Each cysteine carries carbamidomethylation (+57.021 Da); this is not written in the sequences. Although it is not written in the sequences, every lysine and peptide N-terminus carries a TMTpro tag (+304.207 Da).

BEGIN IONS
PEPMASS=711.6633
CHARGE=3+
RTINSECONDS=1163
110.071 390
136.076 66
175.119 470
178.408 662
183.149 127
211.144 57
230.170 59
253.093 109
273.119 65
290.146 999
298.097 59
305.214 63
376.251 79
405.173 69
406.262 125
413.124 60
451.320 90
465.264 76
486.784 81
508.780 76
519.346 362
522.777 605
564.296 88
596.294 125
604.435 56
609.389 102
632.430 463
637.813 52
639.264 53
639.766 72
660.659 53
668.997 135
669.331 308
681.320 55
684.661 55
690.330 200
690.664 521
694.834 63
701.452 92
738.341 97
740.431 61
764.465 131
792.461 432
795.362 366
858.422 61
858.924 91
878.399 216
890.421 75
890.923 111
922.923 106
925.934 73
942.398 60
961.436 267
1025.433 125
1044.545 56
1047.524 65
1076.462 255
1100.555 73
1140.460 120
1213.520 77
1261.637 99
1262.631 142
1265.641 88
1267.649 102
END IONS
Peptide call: TLLCHDM(+15.99)M(+15.99)GGYLDDR (99%)
Modified residues: oxidation on M7 and oxidation on M8; Precursor mass error: +0.9 ppm; Bond coverage: 13 of 14; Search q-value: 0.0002; Observed mass: 2131.968 Da; Order not fixed by the main ion series: Y11-L12
Assignments: 110.071 -> H immonium; 136.076 -> Y immonium; 175.119 -> y1; 253.093 -> internal HD; 273.119 -> y2-NH3; 290.146 -> y2; 298.097 -> internal CH; 305.214 -> whole tag; 405.173 -> y3; 406.262 -> b1; 413.124 -> internal CHD; 465.264 -> b5^2; 519.346 -> b2; 522.777 -> b6^2; 596.294 -> b7^2; 604.435 -> a3; 632.430 -> b3; 681.320 -> y5; 690.330 -> parent-CH4SO^3; 738.341 -> y6; 764.465 -> a4; 792.461 -> b4; 795.362 -> y7; 878.399 -> y8-CH4SO; 942.398 -> y8; 1025.433 -> y9-CH4SO; 1044.545 -> b6; 1140.460 -> y10-CH4SO

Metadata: Sample: Homo sapiens. The study tests whether degrading MDM2 (KTX-049, KT-253) activates p53 more potently than inhibiting it (DS-3032) in Merkel cell carcinoma. In this dataset, virus-positive MCC cell lines MKL-1 and WaGa were treated in triplicate with DMSO, KTX-049 or DS-3032 for 1 or 24 h. Their proteomes were profiled by TMT multiplexing, with each run being one fraction of a cell-line plex. The peptides come from proteins digested with trypsin. The mass spectrometer used was Orbitrap Fusion Lumos, with HCD as the fragmentation method.